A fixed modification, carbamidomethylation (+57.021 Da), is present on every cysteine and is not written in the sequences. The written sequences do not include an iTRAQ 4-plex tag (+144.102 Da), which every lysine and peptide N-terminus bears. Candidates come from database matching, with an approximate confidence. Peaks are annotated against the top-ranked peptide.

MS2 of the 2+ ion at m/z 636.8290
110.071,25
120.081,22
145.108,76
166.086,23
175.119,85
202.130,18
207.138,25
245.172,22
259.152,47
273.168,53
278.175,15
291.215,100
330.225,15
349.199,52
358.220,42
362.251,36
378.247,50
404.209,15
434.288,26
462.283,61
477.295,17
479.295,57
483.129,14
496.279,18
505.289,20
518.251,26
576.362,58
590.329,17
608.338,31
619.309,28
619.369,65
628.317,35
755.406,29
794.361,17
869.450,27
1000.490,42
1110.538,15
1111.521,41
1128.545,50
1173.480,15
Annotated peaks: [(291.215, "y(1) +K"), (378.247, "y(2) +S"), (479.295, "y(3) +T"), (608.338, "y(4) +E"), (755.406, "y(5) +F"), (869.450, "y(6) +N"), (1000.490, "y(7) +M"), (273.168, "b(1) +Q"), (404.209, "b(2) +M"), (518.251, "b(3) +N"), (794.361, "b(5) +FE"), (590.329, "y(4)-H2O"), (245.172, "a(1)"), (628.317, "precursor-NH3++"), (120.081, "F immonium"), (145.108, "whole tag")]
Interpretation: QMNFETSK
Chance of being right: 0.99
Theoretical neutral mass: 1271.6424 Da; From protein: Non-selective voltage-gated ion channel VDAC1 (Vdac1, Q60932); Measured neutral mass: 1271.643 Da; Termini: one end was not made by the enzyme

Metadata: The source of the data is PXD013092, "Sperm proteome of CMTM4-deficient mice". Source organism: Mus musculus. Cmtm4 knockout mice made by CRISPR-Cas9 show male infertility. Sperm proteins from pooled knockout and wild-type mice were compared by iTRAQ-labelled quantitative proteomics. enzyme=trypsin. The spectra were recorded on Q Exactive.